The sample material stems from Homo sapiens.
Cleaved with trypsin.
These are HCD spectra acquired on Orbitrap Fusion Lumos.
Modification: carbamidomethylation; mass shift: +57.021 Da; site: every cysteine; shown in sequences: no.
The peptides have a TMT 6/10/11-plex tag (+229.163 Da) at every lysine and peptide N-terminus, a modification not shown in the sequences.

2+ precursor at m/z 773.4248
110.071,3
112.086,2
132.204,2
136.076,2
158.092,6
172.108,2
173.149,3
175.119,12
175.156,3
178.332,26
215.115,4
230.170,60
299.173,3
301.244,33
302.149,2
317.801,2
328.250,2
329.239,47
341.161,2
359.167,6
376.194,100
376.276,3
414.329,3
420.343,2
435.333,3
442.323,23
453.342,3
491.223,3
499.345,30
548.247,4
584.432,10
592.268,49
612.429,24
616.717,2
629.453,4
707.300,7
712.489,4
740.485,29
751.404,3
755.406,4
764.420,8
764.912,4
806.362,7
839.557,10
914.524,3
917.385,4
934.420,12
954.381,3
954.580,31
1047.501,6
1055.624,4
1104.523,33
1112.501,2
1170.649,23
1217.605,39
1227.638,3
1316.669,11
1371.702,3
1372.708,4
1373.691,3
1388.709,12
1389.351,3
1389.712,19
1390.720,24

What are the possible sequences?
{"VLGIQVDTDGSGR": "secure, 99%"}

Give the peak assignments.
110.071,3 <?>
112.086,2 <immonium R-NH3>
132.204,2 <?>
136.076,2 <?>
158.092,6 <y1-NH3>
172.108,2 <?>
173.149,3 <?>
175.119,12 <y1>
175.156,3 <?>
178.332,26 <?>
215.115,4 <y2-NH3>
230.170,60 <intact tag>
299.173,3 <int(GIQ)>
301.244,33 <a1>
302.149,2 <y3-NH3>
317.801,2 <?>
328.250,2 <?>
329.239,47 <b1>
341.161,2 <?>
359.167,6 <y4-NH3>
376.194,100 <y4>
376.276,3 <?>
414.329,3 <a2>
420.343,2 <?>
435.333,3 <?>
442.323,23 <b2>
453.342,3 <?>
491.223,3 <y5>
499.345,30 <b3>
548.247,4 <?>
584.432,10 <a4>
592.268,49 <y6>
612.429,24 <b4>
616.717,2 <?>
629.453,4 <?>
707.300,7 <y7>
712.489,4 <a5>
740.485,29 <b5>
751.404,3 <?>
755.406,4 <?>
764.420,8 <precursor-H2O++>
764.912,4 <precursor-NH3++>
806.362,7 <y8>
839.557,10 <b6>
914.524,3 <?>
917.385,4 <y9-NH3>
934.420,12 <y9>
954.381,3 <?>
954.580,31 <b7>
1047.501,6 <y10>
1055.624,4 <b8>
1104.523,33 <y11>
1112.501,2 <?>
1170.649,23 <b9>
1217.605,39 <y12>
1227.638,3 <?>
1316.669,11 <?>
1371.702,3 <?>
1372.708,4 <?>
1373.691,3 <?>
1388.709,12 <?>
1389.351,3 <?>
1389.712,19 <?>
1390.720,24 <?>

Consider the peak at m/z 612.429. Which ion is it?
The identity of the m/z 612.429 peak is b4: the first 4 residues (VLGI), charge 1+.

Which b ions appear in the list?
b1, b2, b3, b4, b5, b6, b7, b8 and b9.

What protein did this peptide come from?
DNA replication licensing factor MCM5 (MCM5, P33992), residues 296 to 308.

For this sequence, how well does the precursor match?
Since the calculated m/z is 773.4253, the error works out to -0.7 ppm.